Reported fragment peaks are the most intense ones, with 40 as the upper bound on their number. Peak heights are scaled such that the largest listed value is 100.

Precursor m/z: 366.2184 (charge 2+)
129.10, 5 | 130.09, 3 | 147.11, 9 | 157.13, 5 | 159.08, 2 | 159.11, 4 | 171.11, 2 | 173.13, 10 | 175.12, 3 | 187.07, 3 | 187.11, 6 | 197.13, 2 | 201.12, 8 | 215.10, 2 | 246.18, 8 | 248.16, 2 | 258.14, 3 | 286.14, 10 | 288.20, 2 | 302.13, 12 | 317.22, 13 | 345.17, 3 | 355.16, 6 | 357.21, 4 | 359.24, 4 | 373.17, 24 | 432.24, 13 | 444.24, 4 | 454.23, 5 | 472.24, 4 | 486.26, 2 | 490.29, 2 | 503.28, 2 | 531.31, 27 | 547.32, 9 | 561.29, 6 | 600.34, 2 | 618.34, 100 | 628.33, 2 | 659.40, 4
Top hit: ISVDAVK, 99%
Mods: none; Chemical formula: C32H58N8O11; Calculated mass: 730.4225 Da; Error: -0.4 ppm; Bond coverage: 6 of 6
Assignments:
| m/z | ion |
|---|---|
| 129.10 | y1-H2O |
| 130.09 | y1-NH3 |
| 147.11 | y1 |
| 159.08 | DA-CO internal |
| 159.11 | SV-CO internal |
| 171.11 | AV internal |
| 173.13 | a2 |
| 187.07 | DA internal |
| 187.11 | SV internal |
| 201.12 | b2 |
| 215.10 | VD internal |
| 246.18 | y2 |
| 286.14 | VDA internal |
| 302.13 | SVD internal |
| 317.22 | y3 |
| 357.21 | p-H2O++ |
| 373.17 | SVDA internal |
| 432.24 | y4 |
| 531.31 | y5 |
| 618.34 | y6 |

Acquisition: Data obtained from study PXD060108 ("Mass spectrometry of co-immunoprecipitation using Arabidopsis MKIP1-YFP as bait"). Material from Arabidopsis thaliana was analysed. Recorded for this sample: strain: Col-0; extract: anti-YFP co-immunoprecipitate. Digested with trypsin. Source instrument: Q Exactive. Peaks come from MaxQuant's processed lists, in which most multiply charged fragments are given as 1+.